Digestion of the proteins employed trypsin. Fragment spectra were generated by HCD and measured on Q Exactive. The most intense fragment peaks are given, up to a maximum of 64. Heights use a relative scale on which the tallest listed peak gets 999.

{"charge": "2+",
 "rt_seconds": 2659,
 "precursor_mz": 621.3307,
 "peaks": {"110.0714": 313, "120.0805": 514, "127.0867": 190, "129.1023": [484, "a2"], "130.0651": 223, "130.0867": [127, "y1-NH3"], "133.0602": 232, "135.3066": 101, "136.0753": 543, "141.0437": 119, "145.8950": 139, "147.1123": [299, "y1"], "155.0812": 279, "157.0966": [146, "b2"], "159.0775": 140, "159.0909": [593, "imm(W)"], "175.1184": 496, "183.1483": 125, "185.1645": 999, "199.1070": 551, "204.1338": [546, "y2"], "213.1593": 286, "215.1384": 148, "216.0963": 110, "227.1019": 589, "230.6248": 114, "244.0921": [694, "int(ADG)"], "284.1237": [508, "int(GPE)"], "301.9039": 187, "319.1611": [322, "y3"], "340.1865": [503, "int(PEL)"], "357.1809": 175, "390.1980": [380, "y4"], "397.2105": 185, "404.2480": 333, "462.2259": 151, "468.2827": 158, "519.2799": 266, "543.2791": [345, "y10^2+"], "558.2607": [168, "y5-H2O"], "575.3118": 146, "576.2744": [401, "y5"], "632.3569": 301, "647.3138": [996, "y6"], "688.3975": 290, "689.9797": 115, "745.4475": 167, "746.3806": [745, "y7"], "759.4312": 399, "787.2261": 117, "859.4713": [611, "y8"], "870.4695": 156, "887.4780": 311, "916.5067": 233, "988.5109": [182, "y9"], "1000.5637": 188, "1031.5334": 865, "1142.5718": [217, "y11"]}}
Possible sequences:
#1 VGPELVAWADGK, firm
Modifications: none
Monoisotopic mass: 1240.6452 Da
Precursor mass error: +1.3 ppm
Intensity explained: 43%
Cleavages seen: 11 of 11
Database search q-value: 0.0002
Observed mass: 1240.647 Da
Stretches of unproven order: none